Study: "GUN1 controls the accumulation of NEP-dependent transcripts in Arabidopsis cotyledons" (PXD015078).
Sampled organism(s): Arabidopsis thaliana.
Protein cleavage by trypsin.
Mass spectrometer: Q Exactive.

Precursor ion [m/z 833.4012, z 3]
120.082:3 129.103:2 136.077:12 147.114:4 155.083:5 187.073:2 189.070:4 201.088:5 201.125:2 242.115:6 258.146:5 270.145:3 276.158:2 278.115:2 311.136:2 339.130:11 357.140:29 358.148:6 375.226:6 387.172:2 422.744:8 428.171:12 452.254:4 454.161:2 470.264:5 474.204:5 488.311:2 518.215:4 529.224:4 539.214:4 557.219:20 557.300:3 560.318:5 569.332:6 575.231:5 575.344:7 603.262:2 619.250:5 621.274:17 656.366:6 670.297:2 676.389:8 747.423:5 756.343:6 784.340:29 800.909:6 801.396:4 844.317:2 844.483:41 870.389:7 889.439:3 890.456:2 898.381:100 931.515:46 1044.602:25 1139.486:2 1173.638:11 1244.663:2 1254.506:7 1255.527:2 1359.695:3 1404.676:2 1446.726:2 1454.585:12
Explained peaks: 147.114: y1 +K, 276.158: y2 +E, 375.226: y3 +V, 488.311: y4 +L, 575.344: y5 +S, 676.389: y6 +T, 747.423: y7 +A, 844.483: y8 +P, 422.744: y8^2+, 931.515: y9 +S, 1044.602: y10 +I, 1173.638: y11 +E, 1244.663: y12 +A, 1359.695: y13 +D, 1446.726: y14 +S, 800.909: y16^2+ +PG, 387.172: b4, 474.204: b5 +S, 621.274: b6 +F, 784.340: b7 +Y, 898.381: b8 +N, 1139.486: b11 +PGS, 1254.506: b12 +D, 1454.585: b14 +AE, 129.103: y1-18, 258.146: y2-18, 603.262: b6-18, 189.070: a2, 756.343: a7, 870.389: a8, 155.083: internal-PG, 187.073: internal-DA, 201.088: internal-AE, 201.125: internal-IS, 242.115: internal-PGS, 270.145: internal-PAT, 278.115: internal-YN, 357.140: internal-PGSD, 470.264: internal-PATSL, 557.219: internal-PGSDAE, 569.332: internal-PATSLV, 120.082: imm F, 136.077: imm Y
Matches: {"M(ox)S(-h2o)VASFYNPGSDAEISPATSLVEK": "65%", "M(ox)SVAS(-h2o)FYNPGSDAEISPATSLVEK": "20%"}
The fragments leave the site open.